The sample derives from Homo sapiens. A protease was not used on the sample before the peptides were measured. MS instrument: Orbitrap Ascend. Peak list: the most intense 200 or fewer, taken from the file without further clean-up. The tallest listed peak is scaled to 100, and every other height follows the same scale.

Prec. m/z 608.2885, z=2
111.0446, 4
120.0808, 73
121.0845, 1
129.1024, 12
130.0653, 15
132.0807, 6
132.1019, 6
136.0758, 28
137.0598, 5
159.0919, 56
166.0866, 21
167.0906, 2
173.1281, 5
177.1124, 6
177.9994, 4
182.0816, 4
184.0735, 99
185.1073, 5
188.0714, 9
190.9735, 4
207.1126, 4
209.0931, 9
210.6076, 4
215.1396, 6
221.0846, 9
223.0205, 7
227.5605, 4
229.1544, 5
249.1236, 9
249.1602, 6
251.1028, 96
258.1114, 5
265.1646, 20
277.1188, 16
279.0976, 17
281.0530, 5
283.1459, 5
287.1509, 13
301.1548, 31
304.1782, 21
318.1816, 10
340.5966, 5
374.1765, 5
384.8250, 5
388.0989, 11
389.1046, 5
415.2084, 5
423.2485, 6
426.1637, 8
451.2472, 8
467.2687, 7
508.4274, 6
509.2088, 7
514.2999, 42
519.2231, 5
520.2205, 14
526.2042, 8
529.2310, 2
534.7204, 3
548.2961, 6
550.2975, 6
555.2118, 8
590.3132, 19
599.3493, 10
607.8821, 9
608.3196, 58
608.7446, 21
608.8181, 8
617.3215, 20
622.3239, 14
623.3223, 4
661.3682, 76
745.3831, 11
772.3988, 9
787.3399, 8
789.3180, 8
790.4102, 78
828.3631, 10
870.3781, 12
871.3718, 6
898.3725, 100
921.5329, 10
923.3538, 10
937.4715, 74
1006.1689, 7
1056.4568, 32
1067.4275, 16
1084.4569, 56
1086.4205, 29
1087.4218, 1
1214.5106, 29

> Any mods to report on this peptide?
No.

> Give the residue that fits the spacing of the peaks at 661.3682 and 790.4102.
Gap 129.0420: glutamate (E), residue mass 129.0426.

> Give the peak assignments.
mz,ion
132.1019,y1
514.2999,y4
661.3682,y5
790.4102,y6
937.4715,y7
279.0976,b2
426.1637,b3
555.2118,b4
1084.4569,b8
772.3988,y6-H2O
251.1028,a2
120.0808,F immonium
136.0758,Y immonium
121.0845,F immonium isotope

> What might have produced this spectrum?
DYFEFPREL 99%

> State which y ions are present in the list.
y1, y4, y5, y6 and y7.